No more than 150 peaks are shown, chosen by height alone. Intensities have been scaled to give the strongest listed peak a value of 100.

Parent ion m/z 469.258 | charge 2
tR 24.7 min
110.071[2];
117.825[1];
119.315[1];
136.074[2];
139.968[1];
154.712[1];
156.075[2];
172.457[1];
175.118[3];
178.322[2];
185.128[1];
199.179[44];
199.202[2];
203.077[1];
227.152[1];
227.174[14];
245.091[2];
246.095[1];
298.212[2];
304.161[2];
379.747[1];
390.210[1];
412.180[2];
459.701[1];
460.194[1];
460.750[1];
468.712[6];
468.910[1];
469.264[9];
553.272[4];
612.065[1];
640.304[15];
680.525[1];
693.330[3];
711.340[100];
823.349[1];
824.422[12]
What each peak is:
711.340  y(6)
199.179  a(2)
640.304  y(5)
227.174  b(2)
824.422  y(7)
553.272  y(4)
693.330  y(6)-H2O
175.118  y(1)
136.074  imm(Y)
298.212  b(3)
390.210  y(3)
185.128  int(IA)
Possible sequences:
#1 IIASYQSR - very strong
Modifications: none
Theoretical neutral mass: 936.5029 Da
Explained intensity: 82%
Bond coverage: 6 of 7
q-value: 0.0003
Residues whose order the peaks leave open: Q6-S7

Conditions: Species in the dataset: Yarrowia lipolytica and Rhodotorula toruloides. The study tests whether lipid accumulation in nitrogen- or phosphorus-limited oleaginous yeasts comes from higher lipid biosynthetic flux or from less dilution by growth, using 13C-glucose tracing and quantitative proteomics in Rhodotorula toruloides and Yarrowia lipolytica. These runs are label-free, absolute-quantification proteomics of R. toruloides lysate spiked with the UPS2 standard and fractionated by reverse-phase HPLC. Sample conditions: strain: IFO0880; material: cells; method: label-free data-dependent acquisition, Orbitrap Fusion Lumos. The digestion used trypsin. These are HCD spectra.